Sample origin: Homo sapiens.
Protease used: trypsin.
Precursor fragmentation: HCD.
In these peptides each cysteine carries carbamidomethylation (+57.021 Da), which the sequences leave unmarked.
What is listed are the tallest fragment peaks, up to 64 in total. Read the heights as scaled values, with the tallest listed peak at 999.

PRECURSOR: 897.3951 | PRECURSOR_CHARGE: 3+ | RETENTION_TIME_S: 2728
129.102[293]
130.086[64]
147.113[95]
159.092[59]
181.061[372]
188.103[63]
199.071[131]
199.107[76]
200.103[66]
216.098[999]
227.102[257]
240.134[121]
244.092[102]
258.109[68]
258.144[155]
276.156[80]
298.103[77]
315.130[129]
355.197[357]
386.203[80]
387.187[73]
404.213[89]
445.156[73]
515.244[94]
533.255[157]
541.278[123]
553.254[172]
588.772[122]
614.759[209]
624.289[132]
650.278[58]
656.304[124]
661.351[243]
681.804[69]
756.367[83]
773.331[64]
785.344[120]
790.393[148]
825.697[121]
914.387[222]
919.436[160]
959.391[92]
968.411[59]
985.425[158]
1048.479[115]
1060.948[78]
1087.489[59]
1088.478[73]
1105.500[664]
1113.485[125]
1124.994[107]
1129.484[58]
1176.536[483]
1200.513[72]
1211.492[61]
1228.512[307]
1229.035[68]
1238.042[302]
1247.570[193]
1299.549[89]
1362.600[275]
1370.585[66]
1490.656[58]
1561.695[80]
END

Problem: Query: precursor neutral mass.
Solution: 2689.163 Da, where the mass equals 3 times (m/z − 1.00728).

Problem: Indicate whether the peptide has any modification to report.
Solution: Modifications to report: none.

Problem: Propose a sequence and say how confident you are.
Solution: SQPEKWDEEAQDAAGEEEKEQEK (0.99)

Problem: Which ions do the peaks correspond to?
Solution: y1-H2O 129.10, y1-NH3 130.09, y1 147.11, immonium W 159.09, a2 188.10, b2-NH3 199.07, int(PE-CO) 199.11, int(AQ) 200.10, b2 216.10, int(PE) 227.10, int(QD) 244.09, int(EQ) 258.11, y2-H2O 258.14, y2 276.16, int(AQD) 315.13, int(PEK) 355.20, y3-H2O 386.20, y3-NH3 387.19, y3 404.21, int(DEEA) 445.16, y4-H2O 515.24, y4 533.26, int(PEKW) 541.28, y9++ 553.25, y10++ 588.77, y11++ 624.29, int(PEKWD) 656.30, y5 661.35, y12++ 681.80, b6 756.37, int(PEKWDE) 785.34, y6 790.39, y21+++ 825.70, y7 919.44, y17-NH3++ 959.39, y8 1048.48, y18++ 1060.95, y9-H2O 1087.49, y9-NH3 1088.48, y9 1105.50, y19++ 1124.99, b9 1129.48, y10 1176.54, b10 1200.51, y21-H2O++ 1229.04, y21++ 1238.04, y11 1247.57, y12 1362.60, y13 1490.66, y14 1561.70